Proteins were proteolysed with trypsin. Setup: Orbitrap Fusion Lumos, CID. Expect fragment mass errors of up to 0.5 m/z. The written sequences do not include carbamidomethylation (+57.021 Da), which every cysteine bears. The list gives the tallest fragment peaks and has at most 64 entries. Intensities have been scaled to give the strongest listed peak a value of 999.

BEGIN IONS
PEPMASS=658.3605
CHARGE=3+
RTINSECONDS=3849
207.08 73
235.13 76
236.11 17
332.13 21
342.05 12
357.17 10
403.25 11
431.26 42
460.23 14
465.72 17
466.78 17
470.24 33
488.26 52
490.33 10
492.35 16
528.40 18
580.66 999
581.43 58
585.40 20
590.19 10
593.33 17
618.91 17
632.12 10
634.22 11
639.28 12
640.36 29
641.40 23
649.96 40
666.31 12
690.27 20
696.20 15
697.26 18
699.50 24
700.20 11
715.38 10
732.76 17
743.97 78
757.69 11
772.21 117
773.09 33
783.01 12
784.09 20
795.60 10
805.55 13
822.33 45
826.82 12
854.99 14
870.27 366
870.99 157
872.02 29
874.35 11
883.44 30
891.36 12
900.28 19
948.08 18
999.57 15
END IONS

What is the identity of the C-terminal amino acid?
R = arginine.

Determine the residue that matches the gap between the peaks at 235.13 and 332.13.
Between the peaks lies a gap of 97.00, matching proline (P), for which the residue mass is 97.05.

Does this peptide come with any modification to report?
Nope.

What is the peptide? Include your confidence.
SFPVGPGFWIDGKPVTLR
Probability correct: 0.99

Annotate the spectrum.
| m/z | ion |
|---|---|
| 207.08 | a(2) |
| 235.13 | b(2) |
| 332.13 | b(3) |
| 431.26 | b(4) |
| 580.66 | y(16)(3+) |
| 772.21 | y(14)(2+) |
| 784.09 | b(15)-H2O(2+) |
| 870.27 | y(16)(2+) |

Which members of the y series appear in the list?
y14 and y16.